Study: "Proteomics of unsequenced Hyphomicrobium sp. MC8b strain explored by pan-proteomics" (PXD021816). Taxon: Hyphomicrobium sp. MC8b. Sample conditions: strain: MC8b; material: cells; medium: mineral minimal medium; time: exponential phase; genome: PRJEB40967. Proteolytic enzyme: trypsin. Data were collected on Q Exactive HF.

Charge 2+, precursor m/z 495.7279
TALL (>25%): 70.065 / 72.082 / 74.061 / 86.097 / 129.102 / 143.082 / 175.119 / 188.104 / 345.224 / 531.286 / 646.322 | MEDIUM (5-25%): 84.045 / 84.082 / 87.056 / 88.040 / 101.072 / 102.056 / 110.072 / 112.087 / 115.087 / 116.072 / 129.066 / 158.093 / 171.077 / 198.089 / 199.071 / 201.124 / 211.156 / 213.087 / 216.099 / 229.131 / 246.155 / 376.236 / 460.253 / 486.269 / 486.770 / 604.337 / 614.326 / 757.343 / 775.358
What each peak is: 175.119 -> y1, 345.224 -> y3, 531.286 -> y5, 74.061 -> Imm-T, 646.322 -> y6, 72.082 -> Imm-V, 188.104 -> a2, 158.093 -> y1-NH3, 216.099 -> b2, 112.087 -> Imm-R-NH3, 460.253 -> y4, 88.040 -> Imm-D, 102.056 -> Imm-E, 775.358 -> y7, 84.045 -> Imm-E-H2O, 229.131 -> y2-NH3, 199.071 -> b2-NH3, 87.056 -> a1, 198.089 -> b2-H2O, 757.343 -> y7-H2O, 246.155 -> y2
Possible sequences:
1. NTEDADVAR | secure, 99%
Mods: none
Elemental formula: C38H63N13O18
Calculated monoisotopic mass: 989.4414 Da
Cleavages seen: 7 of 8
Stretches of unproven order: N1-T2